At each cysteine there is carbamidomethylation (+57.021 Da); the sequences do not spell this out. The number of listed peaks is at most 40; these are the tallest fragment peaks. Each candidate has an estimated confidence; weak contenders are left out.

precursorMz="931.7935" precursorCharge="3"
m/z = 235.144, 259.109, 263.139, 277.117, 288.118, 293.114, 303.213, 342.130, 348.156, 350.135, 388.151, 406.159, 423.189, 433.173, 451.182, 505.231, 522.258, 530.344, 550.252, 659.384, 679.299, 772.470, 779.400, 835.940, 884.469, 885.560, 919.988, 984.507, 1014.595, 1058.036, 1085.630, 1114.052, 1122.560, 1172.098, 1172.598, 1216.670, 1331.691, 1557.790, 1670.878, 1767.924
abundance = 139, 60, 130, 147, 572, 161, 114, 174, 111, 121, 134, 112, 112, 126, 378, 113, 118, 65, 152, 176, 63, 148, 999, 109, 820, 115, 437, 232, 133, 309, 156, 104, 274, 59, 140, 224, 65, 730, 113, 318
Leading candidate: TGEYVEFEAPLPEDMAELIENLRK, 99%
Modifications: none; Chemical formula: C124H193N29O42S; Mass error: +0.3 ppm; Bond coverage: 18 of 23; Order not shown by the fragments: T1-E3, P12-E13, N21-L22, R23-K24
What each peak is: 303.213 [y2], 530.344 [y4], 659.384 [y5], 772.470 [y6], 885.560 [y7], 1014.595 [y8], 1085.630 [y9], 1216.670 [y10], 1331.691 [y11], 1557.790 [y13], 779.400 [y13++], 1670.878 [y14], 835.940 [y14++], 1767.924 [y15], 884.469 [y15++], 919.988 [y16++], 984.507 [y17++], 1058.036 [y18++], 1122.560 [y19++], 1172.098 [y20++], 288.118 [b3], 451.182 [b4], 550.252 [b5], 679.299 [b6], 1114.052 [y19-NH3++], 433.173 [b4-H2O], 423.189 [a4], 522.258 [a5], 235.144 [internal YV-CO], 259.109 [internal EF-H2O], 263.139 [internal YV], 277.117 [internal EF], 293.114 [internal EY], 342.130 [internal PED], 348.156 [internal FEA], 350.135 [internal GEY], 388.151 [internal EFE-H2O], 406.159 [internal EFE], 505.231 [internal VEFE], 1172.598 [y20++ isotope]

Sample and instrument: The study covers Escherichia coli and Bacillus subtilis subsp. subtilis 6051-HGW. Cell pellets lysed in SDS/DTT buffer at 95 °C, FASP tryptic digestion; 400-800 ng peptides on C18 precolumn and 50 cm PepMap C18 column, 140 min gradient, Q Exactive Plus, MS1 resolution 70,000, data-dependent MS/MS. Sample conditions: strain: ATCC 6051; material: cells; medium: Bacillus minimal medium with glucose; treatment: glucose-2-13C labeling; dose: 0% 13C2 glucose (natural abundance). The peptides result from digestion with trypsin. Fragmentation by HCD; spectra measured on Q Exactive Plus.